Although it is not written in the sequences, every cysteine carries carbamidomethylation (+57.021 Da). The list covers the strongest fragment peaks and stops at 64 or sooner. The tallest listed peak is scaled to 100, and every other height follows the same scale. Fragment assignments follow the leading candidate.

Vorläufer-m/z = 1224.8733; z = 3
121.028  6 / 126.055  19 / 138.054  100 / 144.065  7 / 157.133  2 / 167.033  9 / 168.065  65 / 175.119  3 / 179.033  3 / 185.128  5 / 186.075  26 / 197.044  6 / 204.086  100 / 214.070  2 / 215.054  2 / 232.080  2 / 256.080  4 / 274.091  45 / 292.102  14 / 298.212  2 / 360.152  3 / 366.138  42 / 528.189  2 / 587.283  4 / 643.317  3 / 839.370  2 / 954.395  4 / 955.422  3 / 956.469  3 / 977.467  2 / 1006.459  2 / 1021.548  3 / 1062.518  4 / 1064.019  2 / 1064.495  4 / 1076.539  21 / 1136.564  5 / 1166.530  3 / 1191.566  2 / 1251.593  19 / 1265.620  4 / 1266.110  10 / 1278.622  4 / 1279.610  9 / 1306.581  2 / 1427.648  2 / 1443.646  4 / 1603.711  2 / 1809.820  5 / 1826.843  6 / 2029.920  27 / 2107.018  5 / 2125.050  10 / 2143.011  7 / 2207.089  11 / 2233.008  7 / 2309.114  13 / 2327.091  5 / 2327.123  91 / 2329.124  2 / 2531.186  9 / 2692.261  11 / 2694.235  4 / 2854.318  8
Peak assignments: 138.054 [HexNAc fragment oxonium], 144.065 [HexNAc fragment oxonium], 157.133 [a_2], 168.065 [HexNAc-2H2O oxonium], 175.119 [y_1], 185.128 [b_2], 186.075 [HexNAc-H2O oxonium], 204.086 [HexNAc oxonium], 274.091 [NeuAc-H2O oxonium], 292.102 [NeuAc oxonium], 298.212 [b_3], 360.152 [int PFD], 366.138 [HexHexNAc oxonium], 528.189 [Hex2HexNAc oxonium], 587.283 [int PFDNL], 1021.548 [b_9], 1062.518 [Y0 2+], 1136.564 [b_10], 1251.593 [b_11], 1427.648 [Y4 2+], 1809.820 [y_15-NH3], 1826.843 [y_15], 2327.123 [Y1], 2692.261 [Y3], 2854.318 [Y4]
Call: ALLPFDNLHDDPCLLTN[Glycan:HexNAc3Hex4NeuAc1]R
Probability: 0.90
Could also be: none found
Chemical formula: C152H242N30O72S
Mass error: +1.7 ppm
Explained intensity: 71%
Measured neutral mass: 3671.598 Da
Order not shown by the fragments: A1-L2, P4-H9, P12-N17

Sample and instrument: Source species: Homo sapiens. Conditions of this sample: strain: peripheral blood mononuclear cells; material: whole cell lysate; extract: affinity pull-down on immobilised UNC0965 (biotinylated UNC0638). Digestion protease: trypsin. For these measurements the instrument was Q Exactive. Fragment m/z values are singly charged equivalents where a charge could be assigned, and as recorded otherwise.